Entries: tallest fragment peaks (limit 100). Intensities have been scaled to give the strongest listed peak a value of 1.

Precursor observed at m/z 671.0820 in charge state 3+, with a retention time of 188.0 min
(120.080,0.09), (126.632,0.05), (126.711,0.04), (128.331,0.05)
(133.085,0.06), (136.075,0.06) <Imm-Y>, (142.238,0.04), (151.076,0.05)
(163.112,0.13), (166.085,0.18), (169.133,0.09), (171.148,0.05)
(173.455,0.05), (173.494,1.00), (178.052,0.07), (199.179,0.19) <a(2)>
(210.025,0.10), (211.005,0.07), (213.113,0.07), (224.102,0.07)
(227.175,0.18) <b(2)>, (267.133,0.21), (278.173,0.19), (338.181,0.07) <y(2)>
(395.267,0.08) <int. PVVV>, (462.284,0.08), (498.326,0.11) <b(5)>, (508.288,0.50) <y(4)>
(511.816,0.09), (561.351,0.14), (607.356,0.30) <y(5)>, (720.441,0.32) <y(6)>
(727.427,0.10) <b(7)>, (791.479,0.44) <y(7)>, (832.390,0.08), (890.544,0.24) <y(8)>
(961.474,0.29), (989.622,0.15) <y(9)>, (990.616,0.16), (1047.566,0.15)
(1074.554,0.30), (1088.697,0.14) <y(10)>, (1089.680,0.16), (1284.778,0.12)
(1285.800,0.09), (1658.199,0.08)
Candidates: {"ILSAITQPVVVVAIVGLYR": "very high"}
Monoisotopic mass: 2010.2241 Da
Measured neutral mass: 2010.224 Da
Order not fixed by the main ion series: S3-I5, T6-Q7, P8-V9, G16-L17, Y18-R19

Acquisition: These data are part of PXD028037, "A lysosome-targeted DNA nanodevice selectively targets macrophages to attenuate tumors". Taxonomy: Mus musculus. Protease used: trypsin. Instrument: Orbitrap Fusion Lumos (fragmentation by HCD).